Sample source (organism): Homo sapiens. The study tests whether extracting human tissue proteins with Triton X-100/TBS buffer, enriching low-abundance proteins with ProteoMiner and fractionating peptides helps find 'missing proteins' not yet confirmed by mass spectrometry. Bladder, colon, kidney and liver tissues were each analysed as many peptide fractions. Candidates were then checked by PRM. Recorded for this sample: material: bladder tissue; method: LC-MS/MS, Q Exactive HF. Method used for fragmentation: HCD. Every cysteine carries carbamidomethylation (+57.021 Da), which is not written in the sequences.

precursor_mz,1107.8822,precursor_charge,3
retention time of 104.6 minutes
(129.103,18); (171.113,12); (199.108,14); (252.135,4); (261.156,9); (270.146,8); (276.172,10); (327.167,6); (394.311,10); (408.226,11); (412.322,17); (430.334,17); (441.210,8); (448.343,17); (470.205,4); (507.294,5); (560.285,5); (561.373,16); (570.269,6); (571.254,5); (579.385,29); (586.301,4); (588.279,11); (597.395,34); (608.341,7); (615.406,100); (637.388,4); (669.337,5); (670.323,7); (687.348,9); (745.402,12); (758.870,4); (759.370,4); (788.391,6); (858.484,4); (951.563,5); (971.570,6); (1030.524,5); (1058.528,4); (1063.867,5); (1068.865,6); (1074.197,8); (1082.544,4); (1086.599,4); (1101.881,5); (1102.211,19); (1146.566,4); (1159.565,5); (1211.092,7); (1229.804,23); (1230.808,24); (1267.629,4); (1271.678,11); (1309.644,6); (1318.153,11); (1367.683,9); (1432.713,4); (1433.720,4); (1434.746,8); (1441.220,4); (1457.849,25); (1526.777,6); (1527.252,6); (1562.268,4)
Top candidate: TPAGNFVTLEEGKGDLEEYGQDLLHTVFKN - 99%
Mods: none
Theoretical neutral mass: 3320.6201 Da
Precursor mass error: +1.4 ppm
Matched intensity: 44%
Protein match: Nicotinamide phosphoribosyltransferase (NAMPT, P43490)
Species: Homo sapiens
Measured neutral mass: 3320.625 Da
Assigned peaks: a2 at 171.113, b2 at 199.108, b3-H2O at 252.135, y2 at 261.156, b3 at 270.146, int(FK) at 276.172, b4 at 327.167, y3 at 408.226, b5 at 441.210, y4 at 507.294, a6 at 560.285, b6-H2O at 570.269, b6-NH3 at 571.254, int(PAGNFV) at 586.301, b6 at 588.279, y5 at 608.341, b7-H2O at 669.337, b7-NH3 at 670.323, b7 at 687.348, y6 at 745.402, b15^2+ at 758.870, b15^2+ 13C at 759.370, b8 at 788.391, y7 at 858.484, y8 at 971.570, b10 at 1030.524, y29^3+ at 1074.197, y9 at 1086.599, precursor-H2O^3+ at 1101.881, precursor-NH3^3+ at 1102.211, y20^2+ at 1146.566, b11 at 1159.565, y21^2+ at 1211.092, y22^2+ at 1267.629, y11 at 1271.678, y23-NH3^2+ at 1309.644, y23^2+ at 1318.153, y24^2+ at 1367.683, y25-NH3^2+ at 1432.713, y12 at 1434.746, y25^2+ at 1441.220, y28^2+ at 1562.268